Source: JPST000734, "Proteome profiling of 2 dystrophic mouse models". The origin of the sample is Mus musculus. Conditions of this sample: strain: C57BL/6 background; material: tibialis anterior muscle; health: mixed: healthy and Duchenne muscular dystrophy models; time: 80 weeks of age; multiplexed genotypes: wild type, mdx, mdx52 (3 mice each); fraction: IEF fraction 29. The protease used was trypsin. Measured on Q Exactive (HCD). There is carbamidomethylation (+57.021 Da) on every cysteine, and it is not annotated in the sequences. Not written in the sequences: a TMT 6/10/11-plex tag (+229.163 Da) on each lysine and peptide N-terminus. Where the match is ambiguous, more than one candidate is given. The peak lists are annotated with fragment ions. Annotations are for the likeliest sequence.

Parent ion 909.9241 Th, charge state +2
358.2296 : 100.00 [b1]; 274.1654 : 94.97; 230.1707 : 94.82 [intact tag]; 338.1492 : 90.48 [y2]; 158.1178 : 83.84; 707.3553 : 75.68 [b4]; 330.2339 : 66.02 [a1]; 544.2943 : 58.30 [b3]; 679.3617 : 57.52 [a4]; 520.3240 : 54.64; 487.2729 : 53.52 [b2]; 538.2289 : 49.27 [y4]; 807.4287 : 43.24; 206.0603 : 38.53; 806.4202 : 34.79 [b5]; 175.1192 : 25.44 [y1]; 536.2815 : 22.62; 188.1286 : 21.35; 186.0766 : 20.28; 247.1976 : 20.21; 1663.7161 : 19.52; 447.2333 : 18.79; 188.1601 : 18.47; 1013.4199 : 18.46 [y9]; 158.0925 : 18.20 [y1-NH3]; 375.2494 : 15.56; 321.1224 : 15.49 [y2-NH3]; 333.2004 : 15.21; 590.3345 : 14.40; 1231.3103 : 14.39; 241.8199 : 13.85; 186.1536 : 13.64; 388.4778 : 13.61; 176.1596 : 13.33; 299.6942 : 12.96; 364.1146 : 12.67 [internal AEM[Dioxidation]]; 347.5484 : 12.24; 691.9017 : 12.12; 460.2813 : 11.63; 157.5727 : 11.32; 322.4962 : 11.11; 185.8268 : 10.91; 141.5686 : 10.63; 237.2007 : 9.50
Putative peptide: QEGYVASSTEAEM[Dioxidation]R (90%)
Modified residues: dioxidation on M13 | Elemental formula: C71[13C]4H120N19[15N]O30S | Calculated monoisotopic mass: 1817.8304 Da | Precursor mass error: +1.8 ppm | Matched intensity: 53% | Cleavages seen: 8 of 13 | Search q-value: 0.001 | Protein's organism: Mus musculus | Observed mass: 1817.834 Da | Order not shown by the fragments: A6-E10, A11-E12